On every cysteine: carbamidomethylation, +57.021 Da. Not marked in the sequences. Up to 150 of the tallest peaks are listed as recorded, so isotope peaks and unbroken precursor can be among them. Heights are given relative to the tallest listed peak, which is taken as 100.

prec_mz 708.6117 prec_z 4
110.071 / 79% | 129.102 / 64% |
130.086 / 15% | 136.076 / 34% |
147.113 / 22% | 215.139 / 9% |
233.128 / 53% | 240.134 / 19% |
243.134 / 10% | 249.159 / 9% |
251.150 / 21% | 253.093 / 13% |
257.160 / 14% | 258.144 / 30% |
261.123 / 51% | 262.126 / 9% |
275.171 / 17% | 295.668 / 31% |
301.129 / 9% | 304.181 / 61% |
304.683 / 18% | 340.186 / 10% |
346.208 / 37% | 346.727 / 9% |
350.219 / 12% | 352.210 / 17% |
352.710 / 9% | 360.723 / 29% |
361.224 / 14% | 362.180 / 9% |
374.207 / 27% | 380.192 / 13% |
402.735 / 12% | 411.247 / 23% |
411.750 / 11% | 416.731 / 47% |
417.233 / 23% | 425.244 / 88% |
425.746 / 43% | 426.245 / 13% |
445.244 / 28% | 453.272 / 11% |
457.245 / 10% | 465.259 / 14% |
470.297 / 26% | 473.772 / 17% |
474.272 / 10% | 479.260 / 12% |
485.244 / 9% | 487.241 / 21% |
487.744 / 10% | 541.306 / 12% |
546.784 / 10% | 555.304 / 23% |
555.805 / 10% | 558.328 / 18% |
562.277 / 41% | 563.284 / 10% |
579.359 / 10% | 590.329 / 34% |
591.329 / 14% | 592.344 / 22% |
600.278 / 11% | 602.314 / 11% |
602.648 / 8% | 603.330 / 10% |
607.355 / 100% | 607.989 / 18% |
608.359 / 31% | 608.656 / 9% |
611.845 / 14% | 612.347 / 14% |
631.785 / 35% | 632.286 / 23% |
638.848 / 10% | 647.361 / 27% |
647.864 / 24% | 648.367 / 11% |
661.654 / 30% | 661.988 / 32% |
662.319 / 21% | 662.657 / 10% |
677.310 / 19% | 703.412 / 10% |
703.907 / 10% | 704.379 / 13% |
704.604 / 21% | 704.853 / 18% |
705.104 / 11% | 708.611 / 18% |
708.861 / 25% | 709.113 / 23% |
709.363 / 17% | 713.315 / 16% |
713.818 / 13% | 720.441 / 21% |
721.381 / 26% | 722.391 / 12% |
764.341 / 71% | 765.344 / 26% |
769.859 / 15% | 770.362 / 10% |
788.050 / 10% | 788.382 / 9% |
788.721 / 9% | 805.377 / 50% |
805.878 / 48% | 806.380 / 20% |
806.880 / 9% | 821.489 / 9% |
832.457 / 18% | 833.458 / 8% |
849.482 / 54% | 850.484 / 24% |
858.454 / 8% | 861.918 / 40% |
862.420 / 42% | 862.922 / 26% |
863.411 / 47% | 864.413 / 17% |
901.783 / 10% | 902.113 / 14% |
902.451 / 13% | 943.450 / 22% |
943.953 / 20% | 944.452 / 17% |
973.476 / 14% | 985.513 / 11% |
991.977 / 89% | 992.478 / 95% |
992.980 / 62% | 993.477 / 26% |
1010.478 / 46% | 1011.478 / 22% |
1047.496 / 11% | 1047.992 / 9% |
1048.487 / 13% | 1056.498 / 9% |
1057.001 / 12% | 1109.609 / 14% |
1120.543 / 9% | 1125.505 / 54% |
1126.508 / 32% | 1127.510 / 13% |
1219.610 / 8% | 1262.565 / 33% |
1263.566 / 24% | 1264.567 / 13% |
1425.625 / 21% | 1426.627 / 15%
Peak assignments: 147.113 y1 +K, 275.171 y2 +Q, 346.208 y3 +A, 562.277 y5 +SE, 677.310 y6 +D, 764.341 y7 +S, 863.411 y8 +V, 1010.478 y9 +F, 1125.505 y10 +D, 1262.565 y11 +H, 631.785 y11++, 1425.625 y12 +Y, 713.315 y12++, 769.859 y13++ +L, 805.377 y14++ +A, 861.918 y15++ +I, 943.450 y16++ +Y, 991.977 y17++ +P, 661.654 y17+++, 1056.498 y18++ +E, 788.050 y20+++ +HL, 901.783 y23+++ +EVI, 258.144 b2 +KE, 470.297 b4 +VI, 607.355 b5 +H, 304.181 b5++, 720.441 b6 +L, 360.723 b6++, 849.482 b7 +E, 425.244 b7++, 473.772 b8++ +P, 555.304 b9++ +Y, 611.845 b10++ +I, 647.361 b11++ +A, 703.907 b12++ +L, 607.989 b15+++ +YHD, 129.102 y1-H2O, 130.086 y1-NH3, 257.160 y2-H2O, 457.245 y4-H2O, 1047.496 y18-H2O++, 240.134 b2-H2O, 340.186 b3-NH3, 453.272 b4-NH3, 590.329 b5-NH3, 295.668 b5-NH3++, 703.412 b6-NH3, 352.210 b6-NH3++, 832.457 b7-NH3, 416.731 b7-NH3++, 465.259 b8-NH3++, 546.784 b9-NH3++, 603.330 b10-NH3++, 638.848 b11-NH3++, 579.359 a5, 821.489 a7, 708.611 prec++++, 215.139 LE-CO internal, 233.128 PY-CO internal, 243.134 LE internal, 251.150 IH internal, 253.093 HD internal, 261.123 PY internal, 301.129 YH internal, 350.219 VIH internal, 362.180 HLE-H2O internal, 374.207 PYI internal, 380.192 HLE internal, 445.244 PYIA internal, 479.260 EVIH internal, 558.328 PYIAL internal, 110.071 immonium H, 136.076 immonium Y, 262.126 PY internal isotope, 304.683 b5++ isotope, 352.710 b6-NH3++ isotope, 361.224 b6++ isotope, 417.233 b7-NH3++ isotope, 425.746 b7++ isotope, 426.245 b7++ 2nd isotope, 474.272 b8++ isotope, 555.805 b9++ isotope, 563.284 y5 isotope, 591.329 b5-NH3 isotope, 608.359 b5 isotope, 612.347 b10++ isotope, 632.286 y11++ isotope, 647.864 b11++ isotope, 648.367 b11++ 2nd isotope, 661.988 y17+++ isotope, 662.319 y17+++ 2nd isotope, 662.657 y17+++ 3rd isotope, 708.861 prec++++ isotope, 709.113 prec++++ 2nd isotope, 709.363 prec++++ 3rd isotope, 713.818 y12++ isotope, 765.344 y7 isotope, 770.362 y13++ isotope, 788.382 y20+++ isotope, 788.721 y20+++ 2nd isotope, 805.878 y14++ isotope, 806.380 y14++ 2nd isotope, 806.880 y14++ 3rd isotope, 833.458 b7-NH3 isotope, 850.484 b7 isotope, 862.420 y15++ isotope, 862.922 y15++ 2nd isotope, 864.413 y8 isotope, 902.113 y23+++ isotope, 902.451 y23+++ 2nd isotope, 943.953 y16++ isotope, 944.452 y16++ 2nd isotope, 992.478 y17++ isotope, 992.980 y17++ 2nd isotope, 993.477 y17++ 3rd isotope, 1011.478 y9 isotope, 1047.992 y18-H2O++ isotope, 1048.487 y18-H2O++ 2nd isotope, 1057.001 y18++ isotope, 1126.508 y10 isotope, 1127.510 y10 2nd isotope, 1263.566 y11 isotope, 1264.567 y11 2nd isotope, 1426.627 y12 isotope
ID: KEVIHLEPYIALYHDFVSDSEAQK (confidence 0.99)
Calculated mass: 2830.4178 Da
Explained intensity: 90%
Cleavages seen: 21 of 23
Species: Homo sapiens
Observed mass: 2830.418 Da

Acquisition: The origin of the sample is Homo sapiens. The protein sample was treated with trypsin for digestion. The method of fragmentation was HCD.